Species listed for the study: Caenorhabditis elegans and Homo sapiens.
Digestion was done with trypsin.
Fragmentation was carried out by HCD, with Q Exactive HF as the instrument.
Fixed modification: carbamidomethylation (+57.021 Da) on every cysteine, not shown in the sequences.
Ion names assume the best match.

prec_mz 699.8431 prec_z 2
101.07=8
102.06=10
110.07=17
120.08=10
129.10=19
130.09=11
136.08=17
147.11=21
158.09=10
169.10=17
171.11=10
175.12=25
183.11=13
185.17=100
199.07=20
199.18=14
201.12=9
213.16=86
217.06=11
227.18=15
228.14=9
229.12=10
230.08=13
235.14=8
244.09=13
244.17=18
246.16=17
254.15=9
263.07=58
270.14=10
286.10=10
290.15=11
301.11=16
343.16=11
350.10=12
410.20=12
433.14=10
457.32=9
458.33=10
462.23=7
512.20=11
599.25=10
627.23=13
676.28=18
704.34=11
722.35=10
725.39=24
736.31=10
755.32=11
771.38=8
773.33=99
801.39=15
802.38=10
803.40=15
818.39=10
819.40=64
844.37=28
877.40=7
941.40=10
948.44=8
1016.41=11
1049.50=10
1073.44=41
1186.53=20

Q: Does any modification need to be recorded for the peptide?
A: None to report.

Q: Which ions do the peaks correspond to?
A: y(1) = 147.11 | y(6) = 676.28 | y(7) = 773.33 | y(8) = 844.37 | y(10) = 1016.41 | y(11) = 1073.44 | y(12) = 1186.53 | b(2) = 213.16 | y(1)-H2O = 129.10 | y(1)-NH3 = 130.09 | y(7)-H2O = 755.32 | a(2) = 185.17 | int IGG = 228.14 | int GGD = 230.08 | int GDA = 244.09 | int GGDA = 301.11 | int IGGD = 343.16 | int PPSDD = 512.20 | int PPSDDD = 627.23

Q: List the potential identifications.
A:
1) VIIGGDAPPSDDDK, 99%

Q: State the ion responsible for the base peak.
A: The ion a(2) accounts for m/z 185.17: the first 2 residues (VI), charge 1+, minus CO.

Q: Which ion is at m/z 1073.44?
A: m/z 1073.44 is due to y(11), that is, the last 11 residues (GGDAPPSDDDK), charge 1+.

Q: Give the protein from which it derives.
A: G domain-containing protein (C18B2.5, H2KYV3, Caenorhabditis elegans), residues 454 to 467.

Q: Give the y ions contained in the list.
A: y1, y6, y7, y8, y10, y11 and y12.